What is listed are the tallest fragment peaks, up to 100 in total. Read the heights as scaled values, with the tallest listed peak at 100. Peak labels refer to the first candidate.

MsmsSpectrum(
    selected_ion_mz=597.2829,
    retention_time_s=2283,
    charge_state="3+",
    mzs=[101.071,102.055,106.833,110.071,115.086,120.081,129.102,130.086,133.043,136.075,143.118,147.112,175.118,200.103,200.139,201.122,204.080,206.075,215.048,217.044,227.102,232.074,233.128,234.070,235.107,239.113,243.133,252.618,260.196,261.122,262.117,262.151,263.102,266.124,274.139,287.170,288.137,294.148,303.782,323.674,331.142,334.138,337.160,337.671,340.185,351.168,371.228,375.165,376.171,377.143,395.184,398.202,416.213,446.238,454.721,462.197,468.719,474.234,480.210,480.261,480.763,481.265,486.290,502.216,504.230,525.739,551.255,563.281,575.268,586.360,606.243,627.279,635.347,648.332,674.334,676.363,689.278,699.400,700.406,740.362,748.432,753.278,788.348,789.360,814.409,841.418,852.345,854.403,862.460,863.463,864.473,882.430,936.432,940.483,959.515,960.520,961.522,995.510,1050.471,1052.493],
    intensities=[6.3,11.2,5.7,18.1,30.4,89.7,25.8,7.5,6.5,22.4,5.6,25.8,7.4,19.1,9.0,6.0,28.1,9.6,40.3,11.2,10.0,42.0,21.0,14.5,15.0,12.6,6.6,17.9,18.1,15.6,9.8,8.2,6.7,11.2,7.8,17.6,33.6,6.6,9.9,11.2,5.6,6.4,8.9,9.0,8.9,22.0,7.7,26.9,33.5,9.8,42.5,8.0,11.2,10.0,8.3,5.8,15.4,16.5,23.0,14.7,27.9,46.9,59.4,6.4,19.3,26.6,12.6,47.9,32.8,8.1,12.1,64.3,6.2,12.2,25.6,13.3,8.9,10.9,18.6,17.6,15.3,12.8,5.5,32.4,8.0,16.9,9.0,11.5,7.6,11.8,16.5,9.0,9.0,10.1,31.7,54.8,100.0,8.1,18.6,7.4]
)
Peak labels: 120.081 F immonium, 627.279 y5, 563.281 y5-CH4SO, 395.184 b7²⁺, 288.137 b5²⁺, 376.171 b3, 575.268 b5, 789.360 b7, 525.739 b9²⁺, 147.112 y1, 129.102 y1-H2O, 674.334 b6, 480.210 y4, 351.168 y3, 504.230 b4, 1050.471 b9, 110.071 H immonium, 252.618 b4²⁺, 287.170 y3-CH4SO, 740.362 y6, 468.719 b8²⁺, 676.363 y6-CH4SO, 239.113 b2, 854.403 y7, 102.055 E immonium, 416.213 y4-CH4SO, 377.143 internal DFN, 936.432 b8, 337.671 b6²⁺, 337.160 internal HQA, 130.086 y1-NH3, 294.148 y2, 334.138 y3-NH3, 101.071 Q immonium, 462.197 y4-H2O
Best match: THHQAVDFNIFEGM(ox)K
Est. probability: 0.99
Formula: C79H116N22O24S; Theoretical neutral mass: 1788.8254 Da; Cleavages seen: 13 of 14; Stretches of unproven order: T1-H2
Probably co-isolated: AC(cam)PYNVPELK, charge 2, m/z 595.80; its peaks: 232.074 b2, 260.196 y2, 486.290 y4, 699.400 y6, 862.460 y7, 959.515 y8

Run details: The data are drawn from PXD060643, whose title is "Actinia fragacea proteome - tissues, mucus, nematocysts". Source organism: Actinia fragacea. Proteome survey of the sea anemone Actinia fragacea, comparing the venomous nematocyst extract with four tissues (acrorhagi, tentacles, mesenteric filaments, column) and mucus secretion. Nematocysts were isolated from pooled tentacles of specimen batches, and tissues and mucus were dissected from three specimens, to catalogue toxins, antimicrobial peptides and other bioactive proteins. Conditions of this sample: extract: SDT buffer protein extract, trypsin digest. The enzyme used for digestion was trypsin. Tandem mass spectra were obtained on Q Exactive HF by means of HCD fragmentation.